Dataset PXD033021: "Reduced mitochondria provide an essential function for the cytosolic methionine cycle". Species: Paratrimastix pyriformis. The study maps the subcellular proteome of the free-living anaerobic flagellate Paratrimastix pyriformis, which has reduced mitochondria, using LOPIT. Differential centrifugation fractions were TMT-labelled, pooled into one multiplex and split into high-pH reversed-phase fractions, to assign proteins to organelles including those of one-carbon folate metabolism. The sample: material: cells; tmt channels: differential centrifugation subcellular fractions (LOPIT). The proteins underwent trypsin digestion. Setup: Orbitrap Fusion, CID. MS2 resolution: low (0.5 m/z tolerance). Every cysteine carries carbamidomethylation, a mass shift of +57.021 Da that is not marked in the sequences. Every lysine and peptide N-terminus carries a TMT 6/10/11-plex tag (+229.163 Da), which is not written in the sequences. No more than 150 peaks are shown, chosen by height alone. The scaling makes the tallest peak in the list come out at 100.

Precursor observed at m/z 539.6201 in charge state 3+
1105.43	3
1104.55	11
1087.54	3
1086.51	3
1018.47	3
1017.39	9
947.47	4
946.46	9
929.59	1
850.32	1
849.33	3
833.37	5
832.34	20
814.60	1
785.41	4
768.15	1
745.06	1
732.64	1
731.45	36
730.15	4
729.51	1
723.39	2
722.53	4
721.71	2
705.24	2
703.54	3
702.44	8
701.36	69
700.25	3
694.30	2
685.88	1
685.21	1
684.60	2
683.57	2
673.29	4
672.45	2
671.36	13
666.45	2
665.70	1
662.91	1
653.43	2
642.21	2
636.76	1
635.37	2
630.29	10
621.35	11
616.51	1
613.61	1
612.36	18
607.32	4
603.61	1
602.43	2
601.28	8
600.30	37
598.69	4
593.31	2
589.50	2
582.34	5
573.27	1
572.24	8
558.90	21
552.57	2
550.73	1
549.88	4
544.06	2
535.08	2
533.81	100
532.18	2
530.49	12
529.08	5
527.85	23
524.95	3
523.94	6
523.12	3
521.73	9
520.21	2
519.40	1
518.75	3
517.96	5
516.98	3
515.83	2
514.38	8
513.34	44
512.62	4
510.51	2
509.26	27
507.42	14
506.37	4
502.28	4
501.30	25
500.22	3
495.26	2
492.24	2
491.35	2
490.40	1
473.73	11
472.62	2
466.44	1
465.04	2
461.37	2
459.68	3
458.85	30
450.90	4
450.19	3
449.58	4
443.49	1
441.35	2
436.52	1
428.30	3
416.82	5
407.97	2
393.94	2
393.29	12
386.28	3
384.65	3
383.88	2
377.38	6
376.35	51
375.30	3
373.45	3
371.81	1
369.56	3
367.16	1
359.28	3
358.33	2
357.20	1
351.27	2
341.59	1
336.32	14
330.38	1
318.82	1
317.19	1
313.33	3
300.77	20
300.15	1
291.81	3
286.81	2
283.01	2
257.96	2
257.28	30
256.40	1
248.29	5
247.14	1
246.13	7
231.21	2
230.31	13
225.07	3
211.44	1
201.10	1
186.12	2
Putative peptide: GVDAEMNASHK (confidence 99%)
Mods: only the fixed ones
Molecular formula: C62[13C]8H115N17[15N]2O22S
Monoisotopic mass: 1615.8394 Da
Bond coverage: 9 of 10
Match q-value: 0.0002
Protein: Exosome complex uclease (PAPYR_3478, A0ABQ8UMN3)
Taxon: Paratrimastix pyriformis
Residues the ladder does not order: G1-V2
Peaks accounted for:
y1	376.35
y2	513.34
y2++	257.28
y3	600.30
y4	671.36
y4++	336.32
y5	785.41
y5++	393.29
y6++	458.85
y8++	558.90
b2	386.28
b3	501.30
b4	572.24
b5	701.36
b6	832.34
b7	946.46
b7++	473.73
b8	1017.39
b8++	509.26
b9	1104.55
b10++	621.35
y1-NH3	359.28
y3-H2O	582.34
b9-H2O	1086.51
b10-H2O++	612.36
precursor-H2O+++	533.81
y1 iso1	377.38
b3 iso1	502.28
y2 iso1	514.38
b4 iso1	573.27
y3 iso1	601.28
y4 iso1	672.45
b5 iso1	702.44
b6 iso1	833.37
b7 iso1	947.47
b8 iso1	1018.47
b9 iso1	1105.43